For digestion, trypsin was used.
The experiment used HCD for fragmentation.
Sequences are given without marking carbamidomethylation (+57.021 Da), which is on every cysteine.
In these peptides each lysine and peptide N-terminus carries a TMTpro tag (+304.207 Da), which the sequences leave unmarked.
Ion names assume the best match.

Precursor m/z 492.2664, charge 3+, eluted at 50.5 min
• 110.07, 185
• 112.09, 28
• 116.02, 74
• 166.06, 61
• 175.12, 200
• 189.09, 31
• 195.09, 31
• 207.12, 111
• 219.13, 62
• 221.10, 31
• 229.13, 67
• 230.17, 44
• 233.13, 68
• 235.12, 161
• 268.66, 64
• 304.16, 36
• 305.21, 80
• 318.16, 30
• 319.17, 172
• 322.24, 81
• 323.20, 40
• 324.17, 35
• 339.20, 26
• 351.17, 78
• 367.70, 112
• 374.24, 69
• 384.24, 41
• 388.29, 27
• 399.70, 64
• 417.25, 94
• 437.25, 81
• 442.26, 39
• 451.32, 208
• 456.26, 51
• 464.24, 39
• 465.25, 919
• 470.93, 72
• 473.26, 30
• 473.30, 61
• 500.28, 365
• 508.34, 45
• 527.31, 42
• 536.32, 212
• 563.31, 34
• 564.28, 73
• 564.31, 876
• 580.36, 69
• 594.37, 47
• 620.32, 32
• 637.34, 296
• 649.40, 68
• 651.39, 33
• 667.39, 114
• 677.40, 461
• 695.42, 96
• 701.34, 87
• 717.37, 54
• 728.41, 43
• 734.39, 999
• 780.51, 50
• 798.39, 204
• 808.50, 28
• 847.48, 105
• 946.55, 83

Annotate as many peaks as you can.
175.12 y1 +R | 304.16 y2 +E | 417.25 y3 +I | 564.28 y4 +M[+15.9949] | 701.34 y5 +H | 351.17 y5(2+) | 798.39 y6 +P | 399.70 y6(2+) | 465.25 b1 +C | 564.31 b2 +V | 677.40 b3 +L | 456.26 b5(2+) +PH | 500.28 y4-CH4SO | 637.34 y5-CH4SO | 319.17 y5-CH4SO(2+) | 734.39 y6-CH4SO | 367.70 y6-CH4SO(2+) | 847.48 y7-CH4SO | 946.55 y8-CH4SO | 437.25 a1 | 536.32 a2 | 649.40 a3 | 470.93 p-CH4SO(3+) | 207.12 PH-CO internal | 235.12 PH internal | 110.07 imm(H) | 112.09 imm(R-NH3) | 305.21 cleaved tag

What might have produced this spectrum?
CVLPHM[+15.9949]IER (firm, 99%)

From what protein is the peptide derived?
Dehydrogenase/reductase SDR family member 7 (Dhrs7, Q9CXR1, Mus musculus), residues 172 to 180.

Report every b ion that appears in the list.
b1, b2, b3 and b5.